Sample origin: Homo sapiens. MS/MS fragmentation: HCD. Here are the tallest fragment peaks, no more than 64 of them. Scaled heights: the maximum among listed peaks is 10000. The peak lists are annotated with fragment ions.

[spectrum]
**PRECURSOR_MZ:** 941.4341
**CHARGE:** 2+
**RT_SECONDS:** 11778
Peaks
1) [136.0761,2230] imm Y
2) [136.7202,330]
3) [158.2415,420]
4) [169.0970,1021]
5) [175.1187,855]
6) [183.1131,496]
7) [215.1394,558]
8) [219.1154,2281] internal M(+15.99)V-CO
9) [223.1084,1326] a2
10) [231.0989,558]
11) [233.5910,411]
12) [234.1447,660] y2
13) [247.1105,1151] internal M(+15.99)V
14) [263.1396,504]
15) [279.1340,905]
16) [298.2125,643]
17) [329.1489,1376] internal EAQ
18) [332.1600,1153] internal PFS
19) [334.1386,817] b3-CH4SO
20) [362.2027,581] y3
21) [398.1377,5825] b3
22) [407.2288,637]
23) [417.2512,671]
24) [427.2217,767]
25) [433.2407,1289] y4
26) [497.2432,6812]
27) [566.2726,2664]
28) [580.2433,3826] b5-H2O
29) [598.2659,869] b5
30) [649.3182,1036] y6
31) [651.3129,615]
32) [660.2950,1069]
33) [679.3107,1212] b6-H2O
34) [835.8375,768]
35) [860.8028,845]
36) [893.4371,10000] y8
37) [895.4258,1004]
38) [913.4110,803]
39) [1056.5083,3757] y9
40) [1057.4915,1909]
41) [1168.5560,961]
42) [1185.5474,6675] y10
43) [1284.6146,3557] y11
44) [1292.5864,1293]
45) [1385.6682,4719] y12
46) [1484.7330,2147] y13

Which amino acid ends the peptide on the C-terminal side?
Lysine, K.

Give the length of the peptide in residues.
The peptide is 16 residues long.

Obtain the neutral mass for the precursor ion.
1880.854 Da, obtained as 2 × (m/z − 1.00728).

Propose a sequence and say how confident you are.
SYM(+15.99)VTVEYPFSEAQSK
How sure: near certain, 99%
Other possibilities: -

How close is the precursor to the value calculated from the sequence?
Theoretical m/z = 941.4324, thus error = +1.8 ppm.